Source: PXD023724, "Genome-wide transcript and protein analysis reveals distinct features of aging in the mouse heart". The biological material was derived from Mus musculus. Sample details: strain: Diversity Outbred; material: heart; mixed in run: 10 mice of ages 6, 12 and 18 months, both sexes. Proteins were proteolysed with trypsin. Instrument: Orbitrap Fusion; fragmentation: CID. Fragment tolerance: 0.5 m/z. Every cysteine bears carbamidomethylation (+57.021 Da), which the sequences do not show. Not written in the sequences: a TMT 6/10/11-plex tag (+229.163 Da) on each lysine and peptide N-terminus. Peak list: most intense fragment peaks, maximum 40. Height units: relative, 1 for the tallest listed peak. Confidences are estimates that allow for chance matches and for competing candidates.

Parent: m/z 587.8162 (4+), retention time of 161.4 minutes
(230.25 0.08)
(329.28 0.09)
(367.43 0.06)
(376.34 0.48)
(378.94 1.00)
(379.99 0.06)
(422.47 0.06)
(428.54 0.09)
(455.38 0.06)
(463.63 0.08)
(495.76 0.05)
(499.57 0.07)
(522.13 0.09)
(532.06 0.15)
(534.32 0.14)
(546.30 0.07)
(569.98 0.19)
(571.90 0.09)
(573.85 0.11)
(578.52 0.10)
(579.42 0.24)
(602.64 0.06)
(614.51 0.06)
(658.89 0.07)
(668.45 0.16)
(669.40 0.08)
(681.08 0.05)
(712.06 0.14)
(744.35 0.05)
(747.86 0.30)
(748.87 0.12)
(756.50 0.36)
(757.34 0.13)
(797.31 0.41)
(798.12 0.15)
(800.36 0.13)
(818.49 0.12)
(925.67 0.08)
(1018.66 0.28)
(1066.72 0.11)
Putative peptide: YFQPGDEVWAAVPPWK
Match confidence: 0.90
Elemental formula: C109[13C]8H164N22[15N]2O27 | Theoretical neutral mass: 2347.2407 Da | Mass error: -2.1 ppm | Intensity explained: 54% | Backbone bonds with an ion: 7 of 15 | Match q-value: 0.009 | From protein: NAD(P)H oxidoreductase RTN4IP1, mitochondrial (Rtn4ip1, Q924D0) | Location: 136-151
Fragment annotation: 376.34 is y1, 378.94 is y4++, 428.54 is y5++, 499.57 is y7++, 668.45 is b3, 669.40 is b3 iso1, 712.06 is b10++, 747.86 is b11++, 756.50 is y4, 757.34 is y4 iso1, 797.31 is b12++, 1066.72 is b7